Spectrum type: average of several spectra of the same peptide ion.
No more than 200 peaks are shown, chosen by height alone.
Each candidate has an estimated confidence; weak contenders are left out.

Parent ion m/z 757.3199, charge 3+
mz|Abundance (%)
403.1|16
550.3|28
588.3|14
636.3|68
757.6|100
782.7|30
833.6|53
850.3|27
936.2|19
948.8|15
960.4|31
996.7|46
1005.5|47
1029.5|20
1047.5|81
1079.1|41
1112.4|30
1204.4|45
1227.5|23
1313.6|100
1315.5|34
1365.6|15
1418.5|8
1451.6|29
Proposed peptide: IM[+15.9949]ETTDLHSNMMDFDYYK
Match probability: 0.85
Other contenders: anything else 0.15
Chemical formula: C98H144N22O34S3; Monoisotopic mass: 2268.9377 Da
Assignments: 588.3 y_4, 636.3 b_11-H2O^2, 782.7 y_12^2, 850.3 y_6, 1005.5 y_16^2, 1079.1 y_17^2, 1112.4 y_8, 1313.6 y_10

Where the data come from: Species of origin: Escherichia coli. Fragmentation was carried out by HCD. The fragment scans are low resolution (about ±0.5 m/z).